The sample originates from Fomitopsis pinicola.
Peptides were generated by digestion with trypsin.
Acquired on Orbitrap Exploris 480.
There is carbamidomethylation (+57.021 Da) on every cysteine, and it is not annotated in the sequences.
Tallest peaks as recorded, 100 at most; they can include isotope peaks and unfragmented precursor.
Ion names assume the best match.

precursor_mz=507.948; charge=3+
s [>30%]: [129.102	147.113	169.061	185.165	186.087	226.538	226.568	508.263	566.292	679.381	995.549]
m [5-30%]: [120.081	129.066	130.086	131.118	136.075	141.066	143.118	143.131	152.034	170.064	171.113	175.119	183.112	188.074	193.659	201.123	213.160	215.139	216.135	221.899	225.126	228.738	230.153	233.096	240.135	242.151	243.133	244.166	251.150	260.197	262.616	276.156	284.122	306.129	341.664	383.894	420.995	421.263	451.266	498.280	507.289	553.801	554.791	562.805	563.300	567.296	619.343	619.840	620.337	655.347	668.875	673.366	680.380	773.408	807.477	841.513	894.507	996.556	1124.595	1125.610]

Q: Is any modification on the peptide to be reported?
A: No, nothing to report.

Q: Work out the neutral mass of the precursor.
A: In daltons, 1520.822, from (m/z − 1.00728) × 3.

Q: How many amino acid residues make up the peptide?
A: 13 amino acid residues.

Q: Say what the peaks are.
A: 175.119 is y1 | 451.266 is y3 | 566.292 is y4 | 679.381 is y5 | 807.477 is y6 | 894.507 is y7 | 995.549 is y8 | 498.280 is y8^2 | 1124.595 is y9 | 562.805 is y9^2 | 619.343 is y10^2 | 668.875 is y11^2 | 186.087 is b2 | 553.801 is y9-H2O^2 | 169.061 is b2-NH3 | 136.075 is imm. Y | 170.064 is b2-NH3+i | 567.296 is y4+i | 619.840 is y10^2+i | 620.337 is y10^2+2i | 680.380 is y5+i | 996.556 is y8+i

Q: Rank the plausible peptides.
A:
- GQVLETSKIDYIR, probability 99%

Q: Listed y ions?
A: y1, y3, y4, y5, y6, y7, y8, y9, y10 and y11.

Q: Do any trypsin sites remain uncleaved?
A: Missed cleavage count: 1; located after K8.

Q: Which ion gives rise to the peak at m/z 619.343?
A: The ion at m/z 619.343 is y10^2, corresponding to the last 10 residues (LETSKIDYIR), charge 2+.

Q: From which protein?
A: 5-oxoprolinase (DAEQUDRAFT_731141, A0A165MI70, Daedalea quercina), residues 72 to 84; the same sequence is also encoded elsewhere (other genes: 1).